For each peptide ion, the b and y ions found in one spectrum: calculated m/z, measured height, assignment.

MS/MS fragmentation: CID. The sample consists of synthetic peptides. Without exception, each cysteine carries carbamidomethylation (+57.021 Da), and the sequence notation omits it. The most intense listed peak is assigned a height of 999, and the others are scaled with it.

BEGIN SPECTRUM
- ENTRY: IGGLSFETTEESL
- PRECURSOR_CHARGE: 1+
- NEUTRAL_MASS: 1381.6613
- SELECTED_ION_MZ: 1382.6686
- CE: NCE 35
"Ion m/z","int","assignment"
"575.319","22","b6"
"679.314","44","y6"
"704.361","132","b7"
"805.409","176","b8"
"808.357","154","y7"
"906.457","154","b9"
"955.425","132","y8"
"1035.499","450","b10"
"1042.458","88","y9"
"1155.542","33","y10"
"1164.542","999","b11"
"1212.563","143","y11"
"1251.574","746","b12"
"1269.584","66","y12"
END SPECTRUM

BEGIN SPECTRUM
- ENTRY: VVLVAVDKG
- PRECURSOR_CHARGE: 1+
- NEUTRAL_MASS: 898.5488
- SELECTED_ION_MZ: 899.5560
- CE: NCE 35
"Ion m/z","int","assignment"
"312.228","140","b3"
"319.161","20","y3"
"411.297","190","b4"
"418.230","90","y4"
"482.334","999","b5"
"489.267","270","y5"
"581.402","599","b6"
"588.335","150","y6"
"696.429","370","b7"
"701.419","190","y7"
"800.488","150","y8"
"824.524","150","b8"
END SPECTRUM

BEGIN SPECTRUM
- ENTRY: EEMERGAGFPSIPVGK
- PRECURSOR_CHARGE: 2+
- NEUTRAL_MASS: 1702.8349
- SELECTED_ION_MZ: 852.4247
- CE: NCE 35
"Ion m/z","int","assignment"
"303.203","11","y3"
"400.255","666","y4"
"504.216","11","b9++"
"513.340","34","y5"
"515.290","11","y11++"
"519.176","23","b4"
"593.341","92","y12++"
"596.259","34","b11++"
"600.372","34","y6"
"652.801","57","b12++"
"657.862","46","y13++"
"675.277","92","b5"
"697.424","368","y7"
"701.327","34","b13++"
"723.382","184","y14++"
"732.298","80","b6"
"750.861","34","b14++"
"779.372","126","b15++"
"787.903","92","y15++"
"803.335","69","b7"
"844.493","379","y8"
"860.357","46","b8"
"901.514","276","y9"
"972.551","69","y10"
"1007.425","459","b9"
"1029.573","69","y11"
"1104.478","34","b10"
"1185.674","34","y12"
"1191.510","92","b11"
"1304.594","999","b12"
"1401.647","11","b13"
"1500.715","92","b14"
"1557.737","46","b15"
END SPECTRUM

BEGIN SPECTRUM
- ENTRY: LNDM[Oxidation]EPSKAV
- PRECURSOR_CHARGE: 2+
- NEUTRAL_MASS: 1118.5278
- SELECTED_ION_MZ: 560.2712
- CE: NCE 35
"Ion m/z","int","assignment"
"189.123","100","y2"
"228.134","80","b2"
"251.155","20","y5++"
"317.218","60","y3"
"343.161","50","b3"
"389.194","10","y7++"
"404.250","20","y4"
"446.708","40","y8++"
"466.213","140","b8++"
"490.197","50","b4"
"501.303","999","y5"
"503.729","60","y9++"
"619.239","250","b5"
"630.346","60","y6"
"716.292","20","b6"
"777.381","90","y7"
"803.324","130","b7"
"892.408","250","y8"
"931.419","350","b8"
"1002.456","100","b9"
"1006.451","50","y9"
END SPECTRUM

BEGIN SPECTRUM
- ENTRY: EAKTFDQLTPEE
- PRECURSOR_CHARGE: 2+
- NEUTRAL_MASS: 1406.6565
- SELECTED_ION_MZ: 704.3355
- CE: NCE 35
"Ion m/z","int","assignment"
"277.103","20","y2"
"374.156","999","y3"
"475.203","310","y4"
"577.298","30","b5"
"588.288","30","y5"
"604.296","20","y10++"
"630.809","70","b11++"
"692.325","30","b6"
"716.346","20","y6"
"820.384","40","b7"
"831.373","40","y7"
"933.468","200","b8"
"978.441","10","y8"
"1034.515","989","b9"
"1079.489","60","y9"
"1207.584","10","y10"
"1260.611","30","b11"
END SPECTRUM

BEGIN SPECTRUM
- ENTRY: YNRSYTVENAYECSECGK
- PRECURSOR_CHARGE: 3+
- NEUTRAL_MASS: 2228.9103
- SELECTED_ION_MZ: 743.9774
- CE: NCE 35
"Ion m/z","int","assignment"
"364.165","200","y3"
"370.639","44","y6++"
"434.215","22","b3"
"435.160","67","y7++"
"442.717","44","b7++"
"493.208","155","y4"
"507.238","111","b8++"
"516.692","244","y8++"
"521.247","55","b4"
"552.210","78","y9++"
"564.259","166","b9++"
"580.240","322","y5"
"599.778","821","b10++"
"609.232","178","y10++"
"673.753","289","y11++"
"681.310","266","b11++"
"684.310","144","b5"
"723.287","766","y12++"
"773.811","44","y13++"
"785.358","89","b6"
"825.846","178","b13++"
"855.343","44","y14++"
"869.313","999","y7"
"884.426","189","b7"
"898.859","22","y15++"
"933.884","311","b15++"
"976.909","33","y16++"
"1013.469","411","b8"
"1032.376","866","y8"
"1033.931","89","y17++"
"1042.410","189","b17++"
"1103.413","144","y9"
"1127.512","44","b9"
"1198.549","211","b10"
"1217.456","133","y10"
"1346.499","22","y11"
"1361.612","44","b11"
END SPECTRUM